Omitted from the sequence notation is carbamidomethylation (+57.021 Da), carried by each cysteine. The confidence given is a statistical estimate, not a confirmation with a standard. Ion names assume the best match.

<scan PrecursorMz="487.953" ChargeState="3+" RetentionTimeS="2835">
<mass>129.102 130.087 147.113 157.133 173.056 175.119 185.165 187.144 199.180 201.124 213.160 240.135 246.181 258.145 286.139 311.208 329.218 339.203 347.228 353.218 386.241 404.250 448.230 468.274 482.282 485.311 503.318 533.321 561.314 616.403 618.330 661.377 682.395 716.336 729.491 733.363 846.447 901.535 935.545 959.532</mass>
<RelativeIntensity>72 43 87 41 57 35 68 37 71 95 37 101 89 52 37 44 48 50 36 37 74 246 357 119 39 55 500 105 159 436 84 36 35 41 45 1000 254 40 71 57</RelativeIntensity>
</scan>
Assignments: 147.113 (y1); 246.181 (y2); 347.228 (y3); 404.250 (y4); 503.318 (y5); 616.403 (y6); 729.491 (y7); 901.535 (y9); 448.230 (b4); 561.314 (b5); 618.330 (b6); 733.363 (b7); 846.447 (b8); 959.532 (b9); 129.102 (y1-H2O); 130.087 (y1-NH3); 329.218 (y3-H2O); 386.241 (y4-H2O); 485.311 (y5-H2O); 716.336 (b7-NH3); 533.321 (a5); 482.282 (p-NH3+++); 173.056 (GD internal); 185.165 (IV-CO internal); 201.124 (TV internal); 213.160 (IV internal); 240.135 (VGT-H2O internal); 258.145 (VGT internal); 286.139 (IGD internal)
ID: RYAGIGDIIVGTVK (0.99)
PTMs: none
Calculated mass: 1460.8351 Da
Matched intensity: 88%
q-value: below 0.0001
Protein match: Large ribosomal subunit protein uL14 (rplN, Q0RRR1)
Protein positions: 31-44
Order taken from the database: R1-G4

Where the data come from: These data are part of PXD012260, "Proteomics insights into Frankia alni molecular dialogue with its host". Taxonomy: Frankia alni ACN14a. Recorded for this sample: strain: ACN14a. Digestion enzyme: trypsin. Source instrument: Q Exactive.